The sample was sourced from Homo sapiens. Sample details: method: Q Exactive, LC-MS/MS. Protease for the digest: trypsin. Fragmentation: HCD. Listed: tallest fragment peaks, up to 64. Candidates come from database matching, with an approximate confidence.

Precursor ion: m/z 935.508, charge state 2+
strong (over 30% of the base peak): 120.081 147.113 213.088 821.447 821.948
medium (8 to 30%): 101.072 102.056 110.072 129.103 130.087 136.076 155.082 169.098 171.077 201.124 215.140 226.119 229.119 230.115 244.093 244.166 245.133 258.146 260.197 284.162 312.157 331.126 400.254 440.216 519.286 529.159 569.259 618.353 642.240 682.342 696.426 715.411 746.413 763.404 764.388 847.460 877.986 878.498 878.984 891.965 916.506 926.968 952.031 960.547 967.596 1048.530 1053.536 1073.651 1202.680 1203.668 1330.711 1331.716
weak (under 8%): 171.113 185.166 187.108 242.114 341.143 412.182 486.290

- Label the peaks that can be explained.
  - y14++ iso1, 821.948
- y14++, 821.447
- y1, 147.113
- y7, 847.460
- y1-H2O, 129.103
- a2, 201.124
- internal PDV, 312.157
- y12++, 715.411
- y1-NH3, 130.087
- y10, 1202.680
- y8, 960.547
- y9, 1073.651
- internal PDVQ, 440.216
- internal PDVQE, 569.259
- imm. Q, 101.072
- y11 iso1, 1331.716
- y6, 746.413
- b2, 229.119
- y5, 618.353
- y4, 519.286
- y11, 1330.711
- y2-H2O, 258.146
- parent-NH3++, 926.968
- internal PDVQEL, 682.342
- imm. E, 102.056
- y15++, 877.986

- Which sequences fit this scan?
  DLPDVQELITQVRSEK 0.99

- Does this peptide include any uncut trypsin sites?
  1 (after R13).

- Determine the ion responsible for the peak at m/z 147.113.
  m/z 147.113: y1, the last residue (K), charge 1+.